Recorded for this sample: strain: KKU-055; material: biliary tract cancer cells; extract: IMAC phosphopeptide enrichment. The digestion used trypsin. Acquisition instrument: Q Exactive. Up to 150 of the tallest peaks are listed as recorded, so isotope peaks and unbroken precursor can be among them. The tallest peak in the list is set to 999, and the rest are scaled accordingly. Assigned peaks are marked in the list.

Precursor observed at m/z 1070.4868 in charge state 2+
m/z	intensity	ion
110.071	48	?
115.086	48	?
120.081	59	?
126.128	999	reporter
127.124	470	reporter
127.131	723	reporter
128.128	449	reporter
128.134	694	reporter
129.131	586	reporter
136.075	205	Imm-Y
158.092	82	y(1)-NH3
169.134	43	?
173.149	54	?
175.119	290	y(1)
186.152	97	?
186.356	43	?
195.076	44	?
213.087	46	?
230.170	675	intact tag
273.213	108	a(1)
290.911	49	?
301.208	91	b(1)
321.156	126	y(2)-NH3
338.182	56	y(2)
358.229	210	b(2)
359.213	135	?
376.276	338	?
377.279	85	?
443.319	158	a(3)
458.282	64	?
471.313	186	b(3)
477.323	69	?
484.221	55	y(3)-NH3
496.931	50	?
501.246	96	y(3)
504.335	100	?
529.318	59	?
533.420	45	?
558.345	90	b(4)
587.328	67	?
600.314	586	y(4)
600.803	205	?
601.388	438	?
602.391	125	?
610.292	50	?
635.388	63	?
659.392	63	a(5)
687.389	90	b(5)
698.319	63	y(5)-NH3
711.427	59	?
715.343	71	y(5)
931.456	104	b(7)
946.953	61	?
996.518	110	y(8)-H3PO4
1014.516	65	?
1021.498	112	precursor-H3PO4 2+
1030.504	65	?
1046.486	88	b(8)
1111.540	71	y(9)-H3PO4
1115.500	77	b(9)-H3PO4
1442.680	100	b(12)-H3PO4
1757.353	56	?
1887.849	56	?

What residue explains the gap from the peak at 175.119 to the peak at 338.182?
The match is tyrosine (Y): gap 163.063, residue mass 163.063.

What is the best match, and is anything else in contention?
(tmt)-AGLSEEDDS(ph)LVDVYYR
Match confidence: 0.99

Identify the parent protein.
Protein RRP5 homolog (PDCD11, Q14690), residues 1490 to 1505.

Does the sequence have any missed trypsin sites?
No missed cleavages.

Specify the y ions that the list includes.
y1, y2, y3, y4 and y5.